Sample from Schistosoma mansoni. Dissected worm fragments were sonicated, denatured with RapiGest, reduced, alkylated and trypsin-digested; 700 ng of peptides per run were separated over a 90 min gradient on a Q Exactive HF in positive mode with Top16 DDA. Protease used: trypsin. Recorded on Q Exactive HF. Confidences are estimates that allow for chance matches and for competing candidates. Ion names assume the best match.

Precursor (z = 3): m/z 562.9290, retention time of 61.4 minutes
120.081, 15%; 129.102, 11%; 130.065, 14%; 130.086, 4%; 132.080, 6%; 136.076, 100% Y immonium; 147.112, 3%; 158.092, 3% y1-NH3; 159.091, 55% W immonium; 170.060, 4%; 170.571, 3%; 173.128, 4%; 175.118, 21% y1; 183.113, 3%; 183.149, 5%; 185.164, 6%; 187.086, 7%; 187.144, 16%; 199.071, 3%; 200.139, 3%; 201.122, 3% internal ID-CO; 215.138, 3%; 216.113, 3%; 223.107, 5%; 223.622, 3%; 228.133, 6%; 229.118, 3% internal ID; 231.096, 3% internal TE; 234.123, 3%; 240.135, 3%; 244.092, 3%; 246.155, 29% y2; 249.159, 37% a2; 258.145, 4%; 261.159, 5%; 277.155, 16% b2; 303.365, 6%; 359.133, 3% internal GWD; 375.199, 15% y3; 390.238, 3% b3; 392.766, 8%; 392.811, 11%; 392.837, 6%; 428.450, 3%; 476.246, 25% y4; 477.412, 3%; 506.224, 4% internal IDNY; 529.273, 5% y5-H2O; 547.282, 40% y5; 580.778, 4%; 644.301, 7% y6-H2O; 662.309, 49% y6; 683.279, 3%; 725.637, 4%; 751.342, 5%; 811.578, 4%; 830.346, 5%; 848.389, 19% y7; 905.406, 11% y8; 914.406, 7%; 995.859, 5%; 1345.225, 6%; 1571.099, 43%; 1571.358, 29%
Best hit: YLIDNYGWDATEAR
P(correct): 99%
Next best: none found
Chemical formula: C76H107N19O25
Theoretical neutral mass: 1685.7686 Da
Mass error: -2.0 ppm
Bonds covered: 10 of 13
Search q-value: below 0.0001
Source protein: Tr-type G domain-containing protein (A0A5K4F8X9)